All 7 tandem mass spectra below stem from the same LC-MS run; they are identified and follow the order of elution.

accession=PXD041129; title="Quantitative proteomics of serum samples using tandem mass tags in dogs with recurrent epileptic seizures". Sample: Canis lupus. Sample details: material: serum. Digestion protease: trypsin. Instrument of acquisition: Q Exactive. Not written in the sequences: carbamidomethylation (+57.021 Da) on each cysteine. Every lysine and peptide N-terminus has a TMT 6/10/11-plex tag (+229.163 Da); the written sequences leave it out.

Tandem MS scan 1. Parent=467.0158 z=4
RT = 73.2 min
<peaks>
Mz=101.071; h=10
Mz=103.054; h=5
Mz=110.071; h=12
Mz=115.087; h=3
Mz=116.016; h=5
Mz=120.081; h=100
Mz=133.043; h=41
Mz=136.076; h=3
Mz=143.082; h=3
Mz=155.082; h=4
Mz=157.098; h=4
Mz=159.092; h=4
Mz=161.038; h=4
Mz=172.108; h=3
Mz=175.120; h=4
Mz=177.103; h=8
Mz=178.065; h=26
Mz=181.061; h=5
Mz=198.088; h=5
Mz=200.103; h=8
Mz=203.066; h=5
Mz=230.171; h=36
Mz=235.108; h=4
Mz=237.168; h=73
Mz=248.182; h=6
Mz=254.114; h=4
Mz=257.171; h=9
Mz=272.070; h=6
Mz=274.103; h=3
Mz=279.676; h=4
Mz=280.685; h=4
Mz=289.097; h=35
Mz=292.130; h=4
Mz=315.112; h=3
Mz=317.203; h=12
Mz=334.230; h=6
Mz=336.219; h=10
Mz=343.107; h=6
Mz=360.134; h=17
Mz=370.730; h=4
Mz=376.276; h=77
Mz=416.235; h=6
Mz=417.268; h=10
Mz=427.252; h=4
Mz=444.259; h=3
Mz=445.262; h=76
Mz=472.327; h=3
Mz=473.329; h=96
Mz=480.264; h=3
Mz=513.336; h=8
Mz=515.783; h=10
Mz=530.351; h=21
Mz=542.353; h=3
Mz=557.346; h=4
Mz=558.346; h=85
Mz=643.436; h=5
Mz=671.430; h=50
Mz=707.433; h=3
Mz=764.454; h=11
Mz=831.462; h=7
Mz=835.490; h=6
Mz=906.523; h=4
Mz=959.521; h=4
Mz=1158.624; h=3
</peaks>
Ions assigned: 376.28 = y1 +K, 473.33 = y2 +P, 237.17 = y2^2+, 280.69 = y3^2+ +S, 707.43 = y4 +F, 764.45 = y5 +G, 835.49 = y6 +A, 906.52 = y7 +A, 317.20 = b1 +S, 445.26 = b2 +Q, 558.35 = b3 +L, 671.43 = b4 +I, 831.46 = b5 +C, 959.52 = b6 +Q, 1158.62 = b9 +AAG, 542.35 = y3-18, 427.25 = b2-18, 417.27 = a2, 530.35 = a3, 643.44 = a4, 115.09 = AA-28 internal, 143.08 = AA internal, 172.11 = QA-28 internal, 200.10 = QA internal, 235.11 = FS internal, 289.10 = CQ internal, 292.13 = GFS internal, 360.13 = CQA internal, 101.07 = immonium Q, 120.08 = immonium F, 133.04 = immonium C(cam), 230.17 = cleaved tag
Putative IDs:
  SQLICQAAGFSPK: almost certain, 99%
Intensity explained: 81%; Bond coverage: 12 of 12; Neutral mass: 1864.034 Da; Residues whose order the peaks leave open: none

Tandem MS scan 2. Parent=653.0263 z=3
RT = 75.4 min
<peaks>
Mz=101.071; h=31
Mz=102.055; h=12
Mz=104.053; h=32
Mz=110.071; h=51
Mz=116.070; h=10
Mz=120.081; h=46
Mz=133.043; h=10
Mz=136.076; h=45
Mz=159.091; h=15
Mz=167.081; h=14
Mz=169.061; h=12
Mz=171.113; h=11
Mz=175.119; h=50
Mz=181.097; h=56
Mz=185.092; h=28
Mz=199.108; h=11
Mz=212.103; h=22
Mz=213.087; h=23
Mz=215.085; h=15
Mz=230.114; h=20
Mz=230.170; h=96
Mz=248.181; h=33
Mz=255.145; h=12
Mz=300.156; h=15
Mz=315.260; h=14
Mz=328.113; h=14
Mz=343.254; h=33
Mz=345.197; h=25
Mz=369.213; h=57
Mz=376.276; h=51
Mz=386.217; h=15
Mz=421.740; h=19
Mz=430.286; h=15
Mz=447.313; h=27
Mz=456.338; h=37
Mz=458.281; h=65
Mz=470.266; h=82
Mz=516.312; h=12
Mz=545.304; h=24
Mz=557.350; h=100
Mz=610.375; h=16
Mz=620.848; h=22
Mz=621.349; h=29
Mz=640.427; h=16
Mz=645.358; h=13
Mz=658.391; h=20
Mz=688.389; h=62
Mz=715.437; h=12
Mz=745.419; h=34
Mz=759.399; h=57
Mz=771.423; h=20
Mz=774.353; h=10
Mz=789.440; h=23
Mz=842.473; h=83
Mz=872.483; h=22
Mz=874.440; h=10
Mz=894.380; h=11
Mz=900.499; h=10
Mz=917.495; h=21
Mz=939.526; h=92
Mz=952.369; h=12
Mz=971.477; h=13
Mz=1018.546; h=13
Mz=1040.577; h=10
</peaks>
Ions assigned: 175.12 = y1 +R, 545.30 = y5, 658.39 = y6 +L, 745.42 = y7 +S, 842.47 = y8 +P, 421.74 = y8^2+, 939.53 = y9 +P, 470.27 = y9^2+, 1040.58 = y10 +T, 345.20 = b1 +D, 458.28 = b2 +I, 557.35 = b3 +V, 688.39 = b4 +M, 789.44 = b5 +T, 917.50 = b6 +Q, 1018.55 = b7 +T, 255.15 = y2-17, 771.42 = b5-18, 430.29 = a2, 167.08 = PS-18 internal, 171.11 = TP-28 internal, 181.10 = TP-18 internal, 185.09 = PS internal, 199.11 = TP internal, 212.10 = TQ-18 internal, 230.11 = TQ internal, 101.07 = immonium Q, 104.05 = immonium M, 230.17 = cleaved tag
Putative IDs:
  DIVMTQTPPSLSVSPR: almost certain, 98%
Intensity explained: 58%; Bond coverage: 12 of 15; Neutral mass: 1956.057 Da; Residues whose order the peaks leave open: S12-P15

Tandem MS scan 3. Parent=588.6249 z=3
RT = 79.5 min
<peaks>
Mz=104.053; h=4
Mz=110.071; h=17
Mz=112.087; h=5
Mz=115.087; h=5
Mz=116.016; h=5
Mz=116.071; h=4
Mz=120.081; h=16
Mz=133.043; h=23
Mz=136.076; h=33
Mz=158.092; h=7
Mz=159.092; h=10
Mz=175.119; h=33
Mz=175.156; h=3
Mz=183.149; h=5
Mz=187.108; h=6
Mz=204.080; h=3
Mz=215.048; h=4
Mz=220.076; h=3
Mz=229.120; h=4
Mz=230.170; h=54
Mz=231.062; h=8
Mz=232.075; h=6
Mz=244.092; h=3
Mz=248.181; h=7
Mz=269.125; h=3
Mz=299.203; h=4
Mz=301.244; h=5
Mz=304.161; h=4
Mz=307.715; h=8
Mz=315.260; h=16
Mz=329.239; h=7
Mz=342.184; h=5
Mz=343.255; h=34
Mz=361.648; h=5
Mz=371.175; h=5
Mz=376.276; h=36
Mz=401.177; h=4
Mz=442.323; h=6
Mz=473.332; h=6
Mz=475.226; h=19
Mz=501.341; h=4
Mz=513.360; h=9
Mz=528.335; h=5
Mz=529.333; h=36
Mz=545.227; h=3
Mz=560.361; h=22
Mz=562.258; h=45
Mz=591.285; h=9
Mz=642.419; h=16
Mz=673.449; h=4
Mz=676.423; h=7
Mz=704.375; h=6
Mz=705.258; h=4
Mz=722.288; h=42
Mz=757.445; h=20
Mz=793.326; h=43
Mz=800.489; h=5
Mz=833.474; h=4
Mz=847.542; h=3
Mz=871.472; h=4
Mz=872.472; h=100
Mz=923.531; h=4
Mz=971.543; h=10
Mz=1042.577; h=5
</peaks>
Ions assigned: 175.12 = y1 +R, 304.16 = y2 +E, 475.23 = y4 +GN, 562.26 = y5 +S, 722.29 = y6 +C, 361.65 = y6^2+, 793.33 = y7 +A, 343.26 = b1 +I, 529.33 = b2 +W, 642.42 = b3 +L, 757.45 = b4 +D, 872.47 = b5 +D, 971.54 = b6 +V, 1042.58 = b7 +A, 158.09 = y1-17, 401.18 = y3-17, 545.23 = y5-17, 705.26 = y6-17, 315.26 = a1, 501.34 = a2, 204.08 = AC-28 internal, 229.12 = LD internal, 231.06 = DD internal, 232.08 = AC internal, 244.09 = NE internal, 112.09 = immonium R-17, 133.04 = immonium C(cam), 159.09 = immonium W, 230.17 = cleaved tag
Putative IDs:
  IWLDDVACSGNER: almost certain, 99%
Intensity explained: 67%; Bond coverage: 11 of 12; Taxon: Canis lupus; Neutral mass: 1762.853 Da; Residues whose order the peaks leave open: G10-N11

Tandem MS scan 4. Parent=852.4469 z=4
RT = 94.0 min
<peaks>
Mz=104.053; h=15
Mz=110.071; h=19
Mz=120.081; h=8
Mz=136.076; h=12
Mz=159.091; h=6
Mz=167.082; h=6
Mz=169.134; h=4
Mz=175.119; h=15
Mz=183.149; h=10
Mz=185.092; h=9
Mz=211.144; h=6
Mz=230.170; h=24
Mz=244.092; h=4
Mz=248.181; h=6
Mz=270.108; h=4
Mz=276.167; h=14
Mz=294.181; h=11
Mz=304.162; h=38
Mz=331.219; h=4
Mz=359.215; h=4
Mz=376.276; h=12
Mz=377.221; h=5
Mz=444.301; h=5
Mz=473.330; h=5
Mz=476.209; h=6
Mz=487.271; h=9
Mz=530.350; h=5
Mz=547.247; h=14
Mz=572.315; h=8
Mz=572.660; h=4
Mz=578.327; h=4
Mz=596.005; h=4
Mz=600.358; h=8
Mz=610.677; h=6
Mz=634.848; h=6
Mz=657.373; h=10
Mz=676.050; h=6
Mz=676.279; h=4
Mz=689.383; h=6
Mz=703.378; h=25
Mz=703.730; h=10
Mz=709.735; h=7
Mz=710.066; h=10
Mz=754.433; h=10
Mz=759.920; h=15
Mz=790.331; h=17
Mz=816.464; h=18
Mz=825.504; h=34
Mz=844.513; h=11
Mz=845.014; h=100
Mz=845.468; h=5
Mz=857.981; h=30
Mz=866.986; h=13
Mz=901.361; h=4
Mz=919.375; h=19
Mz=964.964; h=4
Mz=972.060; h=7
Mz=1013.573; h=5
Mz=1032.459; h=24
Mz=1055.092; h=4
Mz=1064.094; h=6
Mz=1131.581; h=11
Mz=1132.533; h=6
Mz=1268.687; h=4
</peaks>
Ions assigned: 175.12 = y1 +R, 304.16 = y2 +E, 476.21 = y4 +GD, 547.25 = y5 +A, 790.33 = y7 +NE, 919.38 = y8 +E, 1032.46 = y9 +I, 331.22 = b1 +T, 444.30 = b2 +I, 1268.69 = b9, 634.85 = b9^2+, 703.38 = b10^2+ +H, 759.92 = b11^2+ +I, 816.46 = b12^2+ +L, 866.99 = b13^2+ +T, 578.33 = b13^3+, 610.68 = b14^3+ +P, 972.06 = b15^2+ +L, 901.36 = y8-18, 857.98 = b13-18^2+, 1013.57 = b16-18^2+, 1064.09 = b17-18^2+, 183.15 = PL-28 internal, 211.14 = PL internal, 244.09 = EN internal, 104.05 = immonium M, 110.07 = immonium H, 230.17 = cleaved tag
Putative IDs:
  TILQMSLDHHILTPLTTMVIENEAGDER: almost certain, 99%
Intensity explained: 49%; Bond coverage: 16 of 27; Neutral mass: 3405.758 Da; Residues whose order the peaks leave open: L3-H9, T16-V19, N22-E23, G25-D26

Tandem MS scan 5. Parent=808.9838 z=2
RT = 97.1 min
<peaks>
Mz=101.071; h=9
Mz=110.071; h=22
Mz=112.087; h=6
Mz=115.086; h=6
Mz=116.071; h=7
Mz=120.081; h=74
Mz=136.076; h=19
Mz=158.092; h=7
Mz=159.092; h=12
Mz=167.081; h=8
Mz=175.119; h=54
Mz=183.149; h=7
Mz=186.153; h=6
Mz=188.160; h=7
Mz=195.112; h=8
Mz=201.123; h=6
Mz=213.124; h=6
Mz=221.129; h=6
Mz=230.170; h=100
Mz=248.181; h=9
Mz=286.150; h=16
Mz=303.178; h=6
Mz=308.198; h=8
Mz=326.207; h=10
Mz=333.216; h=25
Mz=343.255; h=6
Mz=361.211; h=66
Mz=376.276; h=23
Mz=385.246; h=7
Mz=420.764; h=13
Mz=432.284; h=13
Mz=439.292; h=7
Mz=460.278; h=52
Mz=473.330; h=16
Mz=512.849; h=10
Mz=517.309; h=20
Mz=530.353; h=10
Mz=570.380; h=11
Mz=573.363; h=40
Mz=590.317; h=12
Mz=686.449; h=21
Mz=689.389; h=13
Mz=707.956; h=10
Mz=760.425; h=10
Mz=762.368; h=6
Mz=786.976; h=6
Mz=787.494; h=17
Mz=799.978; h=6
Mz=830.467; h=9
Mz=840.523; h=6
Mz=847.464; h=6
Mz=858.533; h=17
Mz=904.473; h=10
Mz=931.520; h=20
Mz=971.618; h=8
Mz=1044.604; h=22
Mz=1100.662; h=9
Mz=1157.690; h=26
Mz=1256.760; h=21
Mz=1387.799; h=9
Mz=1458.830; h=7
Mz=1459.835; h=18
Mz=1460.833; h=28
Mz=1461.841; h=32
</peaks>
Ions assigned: 175.12 = y1 +R, 303.18 = y2 +Q, 517.31 = y4 +TI, 830.47 = y7 +ALE, 931.52 = y8 +T, 1044.60 = y9 +I, 1157.69 = y10 +I, 1256.76 = y11 +V, 361.21 = b1 +M, 460.28 = b2 +V, 573.36 = b3 +I, 686.45 = b4 +I, 787.49 = b5 +T, 858.53 = b6 +A, 971.62 = b7 +L, 1100.66 = b8 +E, 158.09 = y1-17, 286.15 = y2-17, 840.52 = b6-18, 333.22 = a1, 432.28 = a2, 799.98 = p-18^2+, 101.07 = immonium Q, 112.09 = immonium R-17, 230.17 = cleaved tag
Putative IDs:
  MVIITALETIQR: almost certain, 99%
Intensity explained: 55%; Bond coverage: 10 of 11; Taxon: Canis lupus; Neutral mass: 1615.953 Da; Residues whose order the peaks leave open: T9-I10

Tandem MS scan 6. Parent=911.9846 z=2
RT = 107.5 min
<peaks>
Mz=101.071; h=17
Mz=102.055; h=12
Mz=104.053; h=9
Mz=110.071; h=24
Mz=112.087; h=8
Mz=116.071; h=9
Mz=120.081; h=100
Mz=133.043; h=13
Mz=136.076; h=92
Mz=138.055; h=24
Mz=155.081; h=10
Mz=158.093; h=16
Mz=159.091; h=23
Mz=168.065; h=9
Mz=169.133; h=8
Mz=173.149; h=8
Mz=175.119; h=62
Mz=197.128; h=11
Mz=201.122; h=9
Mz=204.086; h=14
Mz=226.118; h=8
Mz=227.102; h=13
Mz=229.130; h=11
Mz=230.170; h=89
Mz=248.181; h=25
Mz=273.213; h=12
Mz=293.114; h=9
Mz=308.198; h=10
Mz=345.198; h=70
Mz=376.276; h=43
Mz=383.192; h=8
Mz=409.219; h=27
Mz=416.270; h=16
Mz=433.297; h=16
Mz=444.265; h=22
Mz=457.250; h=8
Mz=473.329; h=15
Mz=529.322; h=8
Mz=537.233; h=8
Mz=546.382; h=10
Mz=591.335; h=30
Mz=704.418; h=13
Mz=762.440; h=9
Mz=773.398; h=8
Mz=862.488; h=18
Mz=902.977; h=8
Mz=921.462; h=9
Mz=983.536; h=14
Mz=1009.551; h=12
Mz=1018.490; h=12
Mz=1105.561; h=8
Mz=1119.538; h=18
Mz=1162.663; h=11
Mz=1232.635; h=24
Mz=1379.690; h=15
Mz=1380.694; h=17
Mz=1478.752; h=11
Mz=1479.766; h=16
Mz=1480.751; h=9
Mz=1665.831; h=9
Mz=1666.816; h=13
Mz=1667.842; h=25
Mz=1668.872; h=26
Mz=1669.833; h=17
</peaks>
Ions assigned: 175.12 = y1 +R, 409.22 = y3 +YA, 1119.54 = y9, 1232.64 = y10 +L, 1379.69 = y11 +F, 1478.75 = y12 +V, 345.20 = b1 +D, 444.27 = b2 +V, 591.34 = b3 +F, 704.42 = b4 +L, 862.49 = b6 +GT, 1009.55 = b7 +F, 158.09 = y1-17, 229.13 = y2-17, 416.27 = a2, 902.98 = p-18^2+, 293.11 = YE internal, 102.06 = immonium E, 112.09 = immonium R-17, 120.08 = immonium F, 136.08 = immonium Y, 230.17 = cleaved tag, 1380.69 = y11 iso1, 1479.77 = y12 iso1
Putative IDs:
  DVFLGTFLYEYAR: almost certain, 99%
Intensity explained: 57%; Bond coverage: 8 of 12; Taxon: Canis lupus; Neutral mass: 1821.955 Da; Residues whose order the peaks leave open: G5-T6, L8-E10, Y11-A12

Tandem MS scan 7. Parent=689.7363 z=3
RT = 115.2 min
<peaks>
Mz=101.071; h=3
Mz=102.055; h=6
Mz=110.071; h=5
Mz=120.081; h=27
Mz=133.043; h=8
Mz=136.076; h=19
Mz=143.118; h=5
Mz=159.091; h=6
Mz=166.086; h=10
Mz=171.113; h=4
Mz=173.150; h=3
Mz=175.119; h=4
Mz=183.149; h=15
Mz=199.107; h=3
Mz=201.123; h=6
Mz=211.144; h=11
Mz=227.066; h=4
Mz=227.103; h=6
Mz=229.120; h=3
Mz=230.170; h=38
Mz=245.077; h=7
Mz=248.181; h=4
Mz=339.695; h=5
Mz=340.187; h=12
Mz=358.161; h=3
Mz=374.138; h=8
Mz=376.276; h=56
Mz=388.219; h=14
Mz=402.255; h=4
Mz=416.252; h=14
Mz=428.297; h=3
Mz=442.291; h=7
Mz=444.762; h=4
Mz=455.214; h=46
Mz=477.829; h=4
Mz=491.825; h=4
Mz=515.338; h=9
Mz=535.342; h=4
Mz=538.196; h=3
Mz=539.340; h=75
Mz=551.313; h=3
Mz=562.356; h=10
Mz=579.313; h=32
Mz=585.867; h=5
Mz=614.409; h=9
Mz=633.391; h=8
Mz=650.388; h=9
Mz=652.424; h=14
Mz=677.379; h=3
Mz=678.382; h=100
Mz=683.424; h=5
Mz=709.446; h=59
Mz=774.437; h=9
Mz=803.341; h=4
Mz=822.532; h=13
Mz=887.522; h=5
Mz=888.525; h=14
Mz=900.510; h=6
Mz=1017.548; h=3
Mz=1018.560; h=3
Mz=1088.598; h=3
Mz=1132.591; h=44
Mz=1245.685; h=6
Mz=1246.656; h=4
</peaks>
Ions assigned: 376.28 = y1 +K, 539.34 = y2 +Y, 652.42 = y3 +I, 709.45 = y4 +G, 822.53 = y5 +L, 416.25 = b1 +W, 579.31 = b2 +Y, 678.38 = b3 +V, 888.53 = b5 +PI, 1132.59 = b7 +ED, 1245.69 = b8 +L, 551.31 = a2, 650.39 = a3, 143.12 = LG-28 internal, 171.11 = LG internal, 183.15 = PI-28 internal, 201.12 = DL-28 internal, 211.14 = PI internal, 227.07 = ED-18 internal, 229.12 = DL internal, 245.08 = ED internal, 340.19 = PIE internal, 358.16 = IED internal, 455.21 = PIED internal, 102.06 = immonium E, 136.08 = immonium Y, 159.09 = immonium W, 230.17 = cleaved tag
Putative IDs:
  WYVPIEDLLGIYK: almost certain, 99%
Intensity explained: 74%; Bond coverage: 10 of 12; Taxon: Canis lupus; Neutral mass: 2066.187 Da; Residues whose order the peaks leave open: P4-I5, E6-D7